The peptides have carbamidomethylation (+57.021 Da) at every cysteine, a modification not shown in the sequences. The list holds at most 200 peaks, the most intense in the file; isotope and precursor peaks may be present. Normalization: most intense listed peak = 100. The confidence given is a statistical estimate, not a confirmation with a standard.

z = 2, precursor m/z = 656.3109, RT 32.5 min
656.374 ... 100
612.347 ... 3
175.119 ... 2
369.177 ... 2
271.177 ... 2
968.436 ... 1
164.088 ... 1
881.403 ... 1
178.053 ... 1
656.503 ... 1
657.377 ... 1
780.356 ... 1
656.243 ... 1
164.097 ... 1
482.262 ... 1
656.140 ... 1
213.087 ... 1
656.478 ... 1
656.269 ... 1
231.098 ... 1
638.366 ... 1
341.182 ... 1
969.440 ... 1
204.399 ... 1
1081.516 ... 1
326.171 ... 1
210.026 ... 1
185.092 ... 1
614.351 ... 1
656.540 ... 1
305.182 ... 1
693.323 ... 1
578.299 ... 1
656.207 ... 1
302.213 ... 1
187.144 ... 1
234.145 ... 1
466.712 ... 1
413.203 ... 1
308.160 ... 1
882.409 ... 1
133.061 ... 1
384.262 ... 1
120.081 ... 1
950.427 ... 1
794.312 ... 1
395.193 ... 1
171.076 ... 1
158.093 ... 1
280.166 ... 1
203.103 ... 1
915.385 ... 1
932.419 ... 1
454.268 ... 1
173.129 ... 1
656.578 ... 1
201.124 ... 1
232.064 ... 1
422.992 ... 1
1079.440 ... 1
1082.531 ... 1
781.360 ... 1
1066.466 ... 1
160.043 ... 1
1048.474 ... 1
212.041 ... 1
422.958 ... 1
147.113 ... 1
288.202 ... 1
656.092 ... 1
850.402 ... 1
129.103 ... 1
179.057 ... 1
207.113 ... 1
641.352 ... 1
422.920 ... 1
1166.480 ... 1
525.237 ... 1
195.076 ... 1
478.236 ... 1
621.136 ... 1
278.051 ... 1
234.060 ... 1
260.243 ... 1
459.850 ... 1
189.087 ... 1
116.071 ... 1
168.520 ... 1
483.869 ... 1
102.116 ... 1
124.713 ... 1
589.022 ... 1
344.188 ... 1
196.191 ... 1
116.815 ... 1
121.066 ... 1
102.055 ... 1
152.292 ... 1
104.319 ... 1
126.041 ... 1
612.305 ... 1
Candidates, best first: {"ETLSTSDCLASK": 0.99}
Formula: C52H90N14O23S | Bonds covered: 9 of 11 | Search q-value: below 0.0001 | Order not shown by the fragments: E1-T2, C8-L9
Fragment matches:
mz,ion
102.06,a1
129.10,y1-H2O
147.11,y1
203.10,a2
213.09,b2-H2O
231.10,b2
234.15,y2
305.18,y3
326.17,b3-H2O
413.20,b4-H2O
578.30,y5
693.32,y6
780.36,y7
781.36,y7 M+1
881.40,y8
882.41,y8 M+1
950.43,y9-H2O
968.44,y9
969.44,y9 M+1
1081.52,y10

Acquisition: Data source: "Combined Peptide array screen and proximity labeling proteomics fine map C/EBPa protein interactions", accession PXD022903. Taxonomy: Homo sapiens. Enzymatic digestion was performed using trypsin. Fragment ions were generated by HCD.